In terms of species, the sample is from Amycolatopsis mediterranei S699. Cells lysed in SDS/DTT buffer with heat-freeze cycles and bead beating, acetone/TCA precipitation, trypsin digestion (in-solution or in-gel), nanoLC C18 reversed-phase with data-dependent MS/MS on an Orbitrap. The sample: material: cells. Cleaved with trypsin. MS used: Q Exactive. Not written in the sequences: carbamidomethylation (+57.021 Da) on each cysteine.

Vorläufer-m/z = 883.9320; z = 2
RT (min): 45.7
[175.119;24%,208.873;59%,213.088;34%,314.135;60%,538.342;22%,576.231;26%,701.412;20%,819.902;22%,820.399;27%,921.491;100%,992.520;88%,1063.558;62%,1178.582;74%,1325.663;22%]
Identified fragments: 921.491 -> y7+ | 992.520 -> y8+ | 1178.582 -> y10+ | 1063.558 -> y9+ | 314.135 -> internal PDT | 213.088 -> internal PD | 820.399 -> y14++ 13C | 576.231 -> internal PDTFD | 175.119 -> y1+ | 538.342 -> y4+ | 1325.663 -> y11+ | 819.902 -> y14++ | 701.412 -> y5+
Assignment: GAPDTFDAAGYYHLIR (prob. 0.99)
Modified residues: none; Calculated mass: 1765.8424 Da; Matched intensity: 91%; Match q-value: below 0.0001; Protein match: Fructose transport system kinase (RAM_46850, A0A9R0UFN7); Residues: 73-88; Observed mass: 1765.849 Da; Order taken from the database: G1-A2, P3-T5, G10-Y11, H13-I15